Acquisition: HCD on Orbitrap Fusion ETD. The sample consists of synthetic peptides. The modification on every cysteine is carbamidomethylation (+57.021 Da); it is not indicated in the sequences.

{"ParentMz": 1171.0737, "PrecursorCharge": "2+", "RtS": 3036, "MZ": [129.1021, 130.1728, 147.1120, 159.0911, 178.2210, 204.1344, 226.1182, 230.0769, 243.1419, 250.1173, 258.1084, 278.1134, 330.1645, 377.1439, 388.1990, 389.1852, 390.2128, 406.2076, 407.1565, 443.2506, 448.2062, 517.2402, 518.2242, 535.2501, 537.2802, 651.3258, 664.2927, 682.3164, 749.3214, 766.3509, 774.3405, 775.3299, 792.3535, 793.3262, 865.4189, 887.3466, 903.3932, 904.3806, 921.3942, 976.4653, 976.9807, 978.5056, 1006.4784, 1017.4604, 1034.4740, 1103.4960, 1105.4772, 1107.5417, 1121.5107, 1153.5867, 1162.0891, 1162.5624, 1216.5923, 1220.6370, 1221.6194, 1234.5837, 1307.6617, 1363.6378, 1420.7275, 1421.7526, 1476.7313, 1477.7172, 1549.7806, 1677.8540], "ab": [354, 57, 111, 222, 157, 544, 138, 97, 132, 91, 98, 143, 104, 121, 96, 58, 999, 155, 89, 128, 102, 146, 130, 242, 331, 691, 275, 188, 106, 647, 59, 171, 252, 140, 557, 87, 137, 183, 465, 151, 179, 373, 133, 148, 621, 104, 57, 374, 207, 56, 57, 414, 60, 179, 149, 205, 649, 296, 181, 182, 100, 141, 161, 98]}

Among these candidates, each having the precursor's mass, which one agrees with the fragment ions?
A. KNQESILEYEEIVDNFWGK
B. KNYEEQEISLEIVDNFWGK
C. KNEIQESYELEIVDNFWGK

B, that is, KNYEEQEISLEIVDNFWGK. Matched b and y ions stand at 15 for A, 27 for B and 17 for C.

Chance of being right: 99%
Explained peaks:
y3: 390.21
y5: 651.33
y11: 1307.66
y6: 766.35
b8: 1034.47
y7: 865.42
y2: 204.13
b7: 921.39
prec-NH3 2+: 1162.56
y9: 1107.54
y8: 978.51
y1-H2O: 129.10
y4: 537.28
b11: 1363.64
b5: 664.29
b6: 792.35
b4: 535.25
immonium W: 159.09
b9: 1121.51
b10: 1234.58
b11 2+: 682.32
b7-NH3: 904.38
y12 13C: 1421.75
y12: 1420.73
b16 2+ 13C: 976.98
y10: 1220.64
b6-NH3: 775.33
y13: 1549.78
b3: 406.21
b16 2+: 976.47
b8-NH3: 1017.46
b4-H2O: 517.24
internal-NY: 278.11
b12 13C: 1477.72
b2-NH3: 226.12
b7-H2O: 903.39
a8: 1006.48
b2: 243.14
b4-NH3: 518.22
internal-EISL: 443.25
internal-DNF: 377.14
y1: 147.11
y6-NH3: 749.32
internal-EIS: 330.16
b9-H2O: 1103.50
b12: 1476.73
y14: 1677.85
internal-EQ: 258.11
internal-DN: 230.08
b3-H2O: 388.20
internal-NY-CO: 250.12
internal-NYE: 407.16
b10-H2O: 1216.59
b6-H2O: 774.34
b3-NH3: 389.19